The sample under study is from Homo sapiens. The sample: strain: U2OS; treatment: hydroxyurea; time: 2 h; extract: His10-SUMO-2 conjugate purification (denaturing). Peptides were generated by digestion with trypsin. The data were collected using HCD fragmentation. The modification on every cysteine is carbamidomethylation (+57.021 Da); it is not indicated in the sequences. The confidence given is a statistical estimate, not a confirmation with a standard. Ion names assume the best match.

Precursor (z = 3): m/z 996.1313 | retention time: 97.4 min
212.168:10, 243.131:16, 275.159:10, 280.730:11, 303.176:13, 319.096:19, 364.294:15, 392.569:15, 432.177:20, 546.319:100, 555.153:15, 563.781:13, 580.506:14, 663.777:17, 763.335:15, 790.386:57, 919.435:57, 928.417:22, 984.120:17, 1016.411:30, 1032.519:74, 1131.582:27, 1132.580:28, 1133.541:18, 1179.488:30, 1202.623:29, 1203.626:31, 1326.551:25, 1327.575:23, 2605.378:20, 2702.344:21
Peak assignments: {"1032.52": "y9", "790.39": "y7", "919.44": "y8", "1203.63": "y11+i", "1016.41": "b8", "1179.49": "b9", "1202.62": "y11", "1132.58": "y10+i", "1131.58": "y10", "1326.55": "b10", "663.78": "b10^2", "303.18": "y3"}
First choice: HWNSFNTEYFLESQAVIEMVQEAGR with an M+1 precursor
Posterior probability: 70%
Other contenders: HWNSFNTEYFLESQ(deam)AVIEMVQEAGR (confidence 20%)
Either deamidation, or the instrument picked a heavier isotope.
Organism: Homo sapiens